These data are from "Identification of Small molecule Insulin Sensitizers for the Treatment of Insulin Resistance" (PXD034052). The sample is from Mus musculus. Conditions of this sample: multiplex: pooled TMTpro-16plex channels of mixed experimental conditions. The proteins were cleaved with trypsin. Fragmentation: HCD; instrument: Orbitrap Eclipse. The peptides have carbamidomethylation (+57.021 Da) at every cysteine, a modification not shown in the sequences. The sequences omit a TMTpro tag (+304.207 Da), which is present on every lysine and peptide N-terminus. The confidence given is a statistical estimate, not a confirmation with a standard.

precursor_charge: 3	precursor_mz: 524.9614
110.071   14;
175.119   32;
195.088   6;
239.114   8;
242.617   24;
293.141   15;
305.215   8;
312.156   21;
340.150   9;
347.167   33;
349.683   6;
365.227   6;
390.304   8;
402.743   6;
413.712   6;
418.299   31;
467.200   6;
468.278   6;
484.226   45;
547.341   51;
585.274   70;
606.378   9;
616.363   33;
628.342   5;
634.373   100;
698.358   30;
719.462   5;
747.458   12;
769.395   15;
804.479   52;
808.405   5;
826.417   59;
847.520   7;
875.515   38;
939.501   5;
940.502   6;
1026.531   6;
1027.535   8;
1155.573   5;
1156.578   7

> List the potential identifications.
1. LESLGALTHGDR (confidence 99%)

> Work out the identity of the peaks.
175.12 -> y1, 347.17 -> y3, 484.23 -> y4, 242.62 -> y4++, 585.27 -> y5, 293.14 -> y5++, 698.36 -> y6, 349.68 -> y6++, 769.40 -> y7, 826.42 -> y8, 413.71 -> y8++, 939.50 -> y9, 1026.53 -> y10, 1155.57 -> y11, 418.30 -> b1, 547.34 -> b2, 634.37 -> b3, 747.46 -> b4, 804.48 -> b5, 875.52 -> b6, 467.20 -> y4-NH3, 808.41 -> y8-H2O, 616.36 -> b3-H2O, 390.30 -> a1, 606.38 -> a3, 719.46 -> a4, 847.52 -> a6, 195.09 -> int(HG), 239.11 -> int(TH), 110.07 -> H immonium, 305.22 -> cleaved tag, 940.50 -> y9 isotope, 1156.58 -> y11 isotope

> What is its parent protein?
Protein strawberry notch homolog 2 (Sbno2, Q7TNB8), residues 867 to 878.

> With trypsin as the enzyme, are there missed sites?
Count: 0.

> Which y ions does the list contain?
y1, y3, y4, y5, y6, y7, y8, y9, y10 and y11.